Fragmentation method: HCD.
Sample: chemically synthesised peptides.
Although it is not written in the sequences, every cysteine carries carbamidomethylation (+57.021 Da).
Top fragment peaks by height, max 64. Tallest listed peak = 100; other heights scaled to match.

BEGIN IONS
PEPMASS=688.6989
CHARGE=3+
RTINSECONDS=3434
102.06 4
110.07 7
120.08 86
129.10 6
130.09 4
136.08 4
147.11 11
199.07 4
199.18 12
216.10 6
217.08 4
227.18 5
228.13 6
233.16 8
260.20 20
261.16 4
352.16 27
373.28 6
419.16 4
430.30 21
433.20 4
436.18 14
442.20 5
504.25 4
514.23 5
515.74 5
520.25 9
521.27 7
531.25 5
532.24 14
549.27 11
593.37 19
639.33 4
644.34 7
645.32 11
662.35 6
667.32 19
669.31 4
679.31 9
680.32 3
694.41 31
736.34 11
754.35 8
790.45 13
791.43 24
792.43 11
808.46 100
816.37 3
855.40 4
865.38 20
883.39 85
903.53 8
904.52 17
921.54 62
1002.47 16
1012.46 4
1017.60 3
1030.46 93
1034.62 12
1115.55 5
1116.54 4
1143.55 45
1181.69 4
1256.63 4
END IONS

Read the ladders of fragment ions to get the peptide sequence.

Precursor: m/z 688.6989; charge: 3+; neutral mass: 2063.075 Da.

Reading the y ions from the C-terminus, with water plus a proton (19.018) as the start:
y1 147.11: +128.09 = K
y2 260.20: +113.09 = L/I
y3 373.28: +113.08 = L/I
y4 430.30: +57.02 = G
y5 593.37: +163.07 = Y
y6 694.41: +101.04 = T
y7 808.46: +114.05 = N
y8 921.54: +113.08 = L/I
y9 1034.62: +113.08 = L/I
y10 1181.69: +147.07 = F
From the end of the y ladder to the whole peptide (MH+): 882.39 = an unresolved gap

We read the b series from the N-terminus, starting from a proton (1.007):
b? 352.16: +351.15 = an unresolved gap
b? 520.25: +168.09 = maybe A + P; order not shown
b? 667.32: +147.07 = F
b? 754.35: +87.03 = S
b? 883.39: +129.04 = E
b? 1030.46: +147.07 = F
b? 1143.55: +113.09 = L/I
b? 1256.63: +113.08 = L/I

Sequence with mass gaps: <gap 351.15><gap 168.09>FSEFLLNTYGLLK. Leu and Ile weigh the same, so both are written L.

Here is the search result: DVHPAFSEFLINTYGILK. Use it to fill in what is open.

351.15: DVH, 351.154 by calculation
168.09: PA, 168.090 by calculation
Whole peptide: calculated 2063.073 Da, measured 2063.075.

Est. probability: 99%
Assigned peaks: 147.11 (y1 +K); 260.20 (y2 +L); 373.28 (y3 +I); 430.30 (y4 +G); 593.37 (y5 +Y); 694.41 (y6 +T); 808.46 (y7 +N); 921.54 (y8 +I); 1034.62 (y9 +L); 1181.69 (y10 +F); 352.16 (b3 +DVH); 520.25 (b5 +PA); 667.32 (b6 +F); 754.35 (b7 +S); 883.39 (b8 +E); 442.20 (b8(2+)); 1030.46 (b9 +F); 515.74 (b9(2+)); 1143.55 (b10 +L); 1256.63 (b11 +I); 129.10 (y1-18); 130.09 (y1-17); 790.45 (y7-18); 791.43 (y7-17); 903.53 (y8-18); 904.52 (y8-17); 1017.60 (y9-17); 736.34 (b7-18); 865.38 (b8-18); 433.20 (b8-18(2+)); 1012.46 (b9-18); 639.33 (a6); 855.40 (a8); 1002.47 (a9); 1115.55 (a10); 199.07 (int SE-18); 199.18 (int LI-28); 216.10 (int NT); 217.08 (int SE); 227.18 (int LI); 228.13 (int IN); 233.16 (int FL-28); 261.16 (int FL); 436.18 (int NTYG); 532.24 (int PAFSE); 679.31 (int PAFSEF); 102.06 (Imm-E); 110.07 (Imm-H); 120.08 (Imm-F); 136.08 (Imm-Y)